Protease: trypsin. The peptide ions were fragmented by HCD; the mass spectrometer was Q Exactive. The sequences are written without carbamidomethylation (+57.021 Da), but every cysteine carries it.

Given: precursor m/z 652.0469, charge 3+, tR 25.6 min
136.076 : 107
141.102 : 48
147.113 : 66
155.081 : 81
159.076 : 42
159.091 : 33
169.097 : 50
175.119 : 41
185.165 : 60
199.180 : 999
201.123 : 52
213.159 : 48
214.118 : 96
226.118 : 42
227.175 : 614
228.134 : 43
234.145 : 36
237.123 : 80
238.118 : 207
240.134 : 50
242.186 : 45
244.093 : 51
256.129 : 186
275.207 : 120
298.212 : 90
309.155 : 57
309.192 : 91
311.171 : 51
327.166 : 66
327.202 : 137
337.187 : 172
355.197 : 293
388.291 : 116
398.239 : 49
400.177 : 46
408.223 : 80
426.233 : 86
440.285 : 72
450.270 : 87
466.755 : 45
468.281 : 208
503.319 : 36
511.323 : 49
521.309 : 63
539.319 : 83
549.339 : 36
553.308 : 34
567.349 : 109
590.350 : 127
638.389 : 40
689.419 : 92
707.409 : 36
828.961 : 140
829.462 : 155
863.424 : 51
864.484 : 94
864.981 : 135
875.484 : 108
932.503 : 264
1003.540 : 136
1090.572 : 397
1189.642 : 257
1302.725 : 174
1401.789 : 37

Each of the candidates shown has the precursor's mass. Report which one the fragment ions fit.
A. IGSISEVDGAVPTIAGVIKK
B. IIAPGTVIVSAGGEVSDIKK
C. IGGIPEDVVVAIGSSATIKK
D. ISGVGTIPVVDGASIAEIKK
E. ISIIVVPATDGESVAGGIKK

B; IIAPGTVIVSAGGEVSDIKK.

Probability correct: 99%
Fragment annotation:
147.11	y1
275.21	y2
388.29	y3
503.32	y4
590.35	y5
689.42	y6
875.48	y8
932.50	y9
466.76	y9(2+)
1003.54	y10
1090.57	y11
1189.64	y12
1302.73	y13
1401.79	y14
828.96	y17(2+)
864.48	y18(2+)
227.18	b2
298.21	b3
199.18	a2
141.10	int AP-CO
155.08	int PG
159.08	int GT
169.10	int AP
185.17	int VI-CO
201.12	int TV
213.16	int VI
226.12	int APG
238.12	int PGT-H2O
242.19	int IK
244.09	int GGE
256.13	int PGT
327.17	int APGT
355.20	int PGTV
468.28	int PGTVI
567.35	int PGTVIV
829.46	y17(2+) M+1
864.98	y18(2+) M+1